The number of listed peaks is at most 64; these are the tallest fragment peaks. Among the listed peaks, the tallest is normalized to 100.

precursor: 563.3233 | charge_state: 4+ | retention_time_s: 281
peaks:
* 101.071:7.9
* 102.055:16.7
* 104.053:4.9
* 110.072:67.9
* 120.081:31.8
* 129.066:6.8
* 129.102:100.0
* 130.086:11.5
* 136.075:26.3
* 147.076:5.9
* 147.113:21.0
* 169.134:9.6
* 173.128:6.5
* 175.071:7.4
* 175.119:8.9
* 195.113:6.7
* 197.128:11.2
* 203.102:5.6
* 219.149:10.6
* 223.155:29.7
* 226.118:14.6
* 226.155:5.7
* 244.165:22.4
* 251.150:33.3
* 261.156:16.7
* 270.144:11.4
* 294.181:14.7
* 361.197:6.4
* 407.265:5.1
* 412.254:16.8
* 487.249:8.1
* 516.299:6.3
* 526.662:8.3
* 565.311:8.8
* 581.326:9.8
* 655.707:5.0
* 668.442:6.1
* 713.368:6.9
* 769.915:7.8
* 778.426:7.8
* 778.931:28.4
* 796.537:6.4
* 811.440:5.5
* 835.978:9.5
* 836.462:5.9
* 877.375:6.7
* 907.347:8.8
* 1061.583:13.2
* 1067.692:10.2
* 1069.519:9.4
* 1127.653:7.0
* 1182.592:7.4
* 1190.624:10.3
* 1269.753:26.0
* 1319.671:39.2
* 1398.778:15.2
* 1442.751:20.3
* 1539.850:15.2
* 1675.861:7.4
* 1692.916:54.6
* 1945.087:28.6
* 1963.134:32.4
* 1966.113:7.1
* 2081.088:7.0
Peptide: SSLPPVLGTESDATVKKKPAPK
Reliability: 0.99
Modified residues: none
Theoretical neutral mass: 2249.2631 Da
Precursor error: +0.4 ppm
Intensity explained: 47%
Cleavages seen: 12 of 21
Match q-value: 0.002
Protein: Myosin light chain kinase, smooth muscle (Mylk, Q6PDN3)
Protein positions: 1230-1251
Organism: Mus musculus
Order taken from the database: P4-V6, G8-T9, S11-D12, A13-V15, P19-A20
Annotated peaks: 129.10 -> y_1-H2O, 1692.92 -> b_17-H2O, 1963.13 -> y_19, 1945.09 -> y_19-H2O, 778.93 -> y_15^2, 1269.75 -> y_12, 244.17 -> y_2, 147.11 -> y_1, 412.25 -> y_4, 102.06 -> immonium E, 1398.78 -> y_13, 1539.85 -> y_15-NH3, 294.18 -> internal PPV, 130.09 -> y_1-NH3, 270.14 -> b_3-H2O, 1067.69 -> y_10, 581.33 -> b_6, 175.07 -> b_2, 796.54 -> y_7, 668.44 -> y_6, 147.08 -> a_2, 226.16 -> y_2-H2O, 407.27 -> internal LPPV

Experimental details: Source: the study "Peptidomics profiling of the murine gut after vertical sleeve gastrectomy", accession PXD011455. Sampled organism(s): Mus musculus. The sample: extract: 80% acetonitrile supernatant, HLB solid phase extraction, reduced and alkylated peptides. A protease was not used on the sample before the peptides were measured. Run on Q Exactive.